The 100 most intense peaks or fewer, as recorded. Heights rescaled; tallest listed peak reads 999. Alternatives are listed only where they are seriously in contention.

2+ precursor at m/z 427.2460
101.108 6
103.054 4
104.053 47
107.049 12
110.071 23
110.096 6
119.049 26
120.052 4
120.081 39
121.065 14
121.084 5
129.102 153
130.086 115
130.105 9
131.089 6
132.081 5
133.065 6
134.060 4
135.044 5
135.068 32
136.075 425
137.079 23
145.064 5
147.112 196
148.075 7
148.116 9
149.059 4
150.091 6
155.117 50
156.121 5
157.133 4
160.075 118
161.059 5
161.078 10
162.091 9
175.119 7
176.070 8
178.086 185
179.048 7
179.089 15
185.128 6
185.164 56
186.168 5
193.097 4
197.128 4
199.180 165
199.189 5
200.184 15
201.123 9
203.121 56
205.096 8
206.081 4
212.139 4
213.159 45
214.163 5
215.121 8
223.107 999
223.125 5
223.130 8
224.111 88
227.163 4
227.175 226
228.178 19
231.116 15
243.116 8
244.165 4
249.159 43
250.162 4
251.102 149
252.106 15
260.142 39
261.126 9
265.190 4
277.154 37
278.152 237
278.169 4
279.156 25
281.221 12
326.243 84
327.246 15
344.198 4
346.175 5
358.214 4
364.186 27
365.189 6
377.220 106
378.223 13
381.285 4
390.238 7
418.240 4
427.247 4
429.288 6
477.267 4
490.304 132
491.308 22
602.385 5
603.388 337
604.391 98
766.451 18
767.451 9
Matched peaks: 147.11 y(1) +K; 278.15 y(2) +M; 377.22 y(3) +V; 490.30 y(4) +L; 603.39 y(5) +L; 766.45 y(6) +Y; 251.10 b(2) +SY; 364.19 b(3) +L; 477.27 b(4) +L; 129.10 y(1)-H2O; 130.09 y(1)-NH3; 260.14 y(2)-H2O; 261.13 y(2)-NH3; 346.18 b(3)-H2O; 223.11 a(2); 418.24 precursor-H2O²⁺; 427.25 precursor²⁺; 185.16 int LV-CO; 199.18 int LL-CO; 203.12 int VM-CO; 213.16 int LV; 227.18 int LL; 231.12 int VM; 249.16 int YL-CO; 277.15 int YL; 326.24 int LLV; 344.20 int LVM; 390.24 int YLL; 101.11 immonium K; 104.05 immonium M; 136.08 immonium Y; 130.11 y(1)-H2O 13C; 131.09 y(1)-NH3 13C; 137.08 immonium Y 13C; 148.12 y(1) 13C; 186.17 int LV-CO 13C; 200.18 int LL-CO 13C; 214.16 int LV 13C; 224.11 a(2) 13C; 228.18 int LL 13C; 250.16 int YL-CO 13C; 252.11 b(2) 13C; 279.16 y(2) 13C; 327.25 int LLV 13C; 365.19 b(3) 13C; 378.22 y(3) 13C; 491.31 y(4) 13C; 604.39 y(5) 13C; 767.45 y(6) 13C
Sequence: SYLLVMK, probability 0.99
Modifications: none; Calculated monoisotopic mass: 852.4779 Da; Intensity explained: 85%; Backbone bonds with an ion: 6 of 6; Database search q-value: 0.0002; Source protein: Sodium/potassium-transporting ATPase subunit alpha (bma-eat-6, A0A0K0J331); Taxon: Brugia malayi; Residues whose order the peaks leave open: none

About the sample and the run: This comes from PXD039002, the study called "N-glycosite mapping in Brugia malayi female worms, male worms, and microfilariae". Sample from Brugia malayi. Sample details: material: microfilariae; time: microfilariae; treatment: PNGase F deglycosylation in 18O water; extract: total tryptic peptides (no enrichment). Digestion: trypsin. Instrument and fragmentation method: Q Exactive, HCD.